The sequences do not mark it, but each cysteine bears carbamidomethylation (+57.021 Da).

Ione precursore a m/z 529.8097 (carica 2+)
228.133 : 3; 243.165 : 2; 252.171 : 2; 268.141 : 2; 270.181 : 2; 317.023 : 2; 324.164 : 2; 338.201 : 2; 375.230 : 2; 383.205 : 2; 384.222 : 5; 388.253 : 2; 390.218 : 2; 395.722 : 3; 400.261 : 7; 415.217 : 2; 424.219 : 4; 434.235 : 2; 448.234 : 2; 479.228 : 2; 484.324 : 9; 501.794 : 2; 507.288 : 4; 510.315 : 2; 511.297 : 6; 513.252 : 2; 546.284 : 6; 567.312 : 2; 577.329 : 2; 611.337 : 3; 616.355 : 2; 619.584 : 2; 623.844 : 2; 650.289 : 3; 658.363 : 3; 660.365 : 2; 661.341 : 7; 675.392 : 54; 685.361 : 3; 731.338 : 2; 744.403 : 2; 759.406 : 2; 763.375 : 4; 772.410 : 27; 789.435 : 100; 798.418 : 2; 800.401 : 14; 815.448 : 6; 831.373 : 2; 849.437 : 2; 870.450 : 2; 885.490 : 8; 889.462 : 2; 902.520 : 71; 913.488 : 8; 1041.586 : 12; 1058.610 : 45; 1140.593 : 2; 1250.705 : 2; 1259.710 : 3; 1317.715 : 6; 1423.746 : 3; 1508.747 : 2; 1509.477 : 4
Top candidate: GVINFQRPK
Confidence in the match: confident
Elemental formula: C48H79N15O12 | Monoisotopic mass: 1057.6033 Da | Precursor error: +1.5 ppm | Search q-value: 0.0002 | Protein match: 26S proteasome non-ATPase regulatory subunit 12 (Psmd12, Q9D8W5) | Location: 411-419 | Protein's organism: Mus musculus | Termini: one end was not made by the enzyme
Peak labels: 789.44 -> y6; 902.52 -> y7; 675.39 -> y5; 1058.61 -> precursor; 772.41 -> y6-NH3; 885.49 -> y7-NH3; 400.26 -> y3; 815.45 -> b7; 511.30 -> y4-NH3; 384.22 -> b4; 658.36 -> y5-NH3; 228.13 -> internal IN; 510.32 -> y4-H2O; 338.20 -> y5++; 270.18 -> b3; 252.17 -> b3-H2O; 798.42 -> b7-NH3

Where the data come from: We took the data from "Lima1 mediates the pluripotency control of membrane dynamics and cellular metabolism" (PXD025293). The sample is from Mus musculus. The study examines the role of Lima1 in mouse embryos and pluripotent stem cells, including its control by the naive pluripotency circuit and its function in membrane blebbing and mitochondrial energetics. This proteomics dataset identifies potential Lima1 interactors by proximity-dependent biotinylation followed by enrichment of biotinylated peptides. Sample details: treatment: proximity-dependent biotinylation of Lima1 interactors; extract: anti-biotin antibody enrichment of biotinylated peptides. Cleavage enzyme: trypsin. The instrument was timsTOF Pro. Processing: isotope clusters collapsed and converted to charge 1; other peaks left as measured.